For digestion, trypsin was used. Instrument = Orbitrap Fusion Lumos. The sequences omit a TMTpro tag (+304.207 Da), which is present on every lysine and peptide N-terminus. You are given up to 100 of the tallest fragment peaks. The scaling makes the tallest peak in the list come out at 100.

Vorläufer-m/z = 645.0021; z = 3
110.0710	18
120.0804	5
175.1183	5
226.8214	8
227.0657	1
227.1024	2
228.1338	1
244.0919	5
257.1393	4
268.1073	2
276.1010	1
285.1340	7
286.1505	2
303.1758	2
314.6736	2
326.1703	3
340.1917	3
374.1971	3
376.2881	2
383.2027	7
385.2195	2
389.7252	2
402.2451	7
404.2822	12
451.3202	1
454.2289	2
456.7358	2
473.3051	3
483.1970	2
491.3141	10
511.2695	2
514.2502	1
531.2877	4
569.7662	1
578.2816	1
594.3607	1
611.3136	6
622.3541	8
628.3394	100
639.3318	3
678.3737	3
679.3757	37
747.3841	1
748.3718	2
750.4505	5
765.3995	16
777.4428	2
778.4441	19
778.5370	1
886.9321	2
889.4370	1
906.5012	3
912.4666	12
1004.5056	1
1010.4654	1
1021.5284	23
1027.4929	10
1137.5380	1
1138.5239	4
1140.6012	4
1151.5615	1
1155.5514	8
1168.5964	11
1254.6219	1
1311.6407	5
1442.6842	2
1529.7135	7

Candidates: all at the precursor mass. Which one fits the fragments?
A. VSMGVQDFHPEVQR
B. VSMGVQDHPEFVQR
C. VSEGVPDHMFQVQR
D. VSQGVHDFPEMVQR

Answer: A
Matched b and y ions stand at 26 for A, 20 for B, 7 for C and 7 for D.

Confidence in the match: confident, 99%
Ions assigned:
175.12: y1
303.18: y2
402.25: y3
531.29: y4
628.34: y5
314.67: y5(2+)
765.40: y6
383.20: y6(2+)
912.47: y7
456.74: y7(2+)
1027.49: y8
514.25: y8(2+)
1155.55: y9
578.28: y9(2+)
1254.62: y10
1311.64: y11
1442.68: y12
1529.71: y13
404.28: b1
491.31: b2
622.35: b3
679.38: b4
778.44: b5
906.50: b6
1021.53: b7
1168.60: b8
286.15: y2-NH3
385.22: y3-NH3
257.14: y4-H2O(2+)
611.31: y5-NH3
747.38: y6-H2O
748.37: y6-NH3
374.20: y6-H2O(2+)
1010.47: y8-NH3
1137.54: y9-H2O
1138.52: y9-NH3
569.77: y9-NH3(2+)
473.31: b2-H2O
1004.51: b7-NH3
1151.56: b8-NH3
376.29: a1
594.36: a3
750.45: a5
1140.60: a8
639.33: p-NH3(3+)
227.10: int(PE)
228.13: int(VQ)
244.09: int(QD)
276.10: int(SMG)
285.13: int(FH)
326.17: int(PEV)
454.23: int(PEVQ)
110.07: H immonium
120.08: F immonium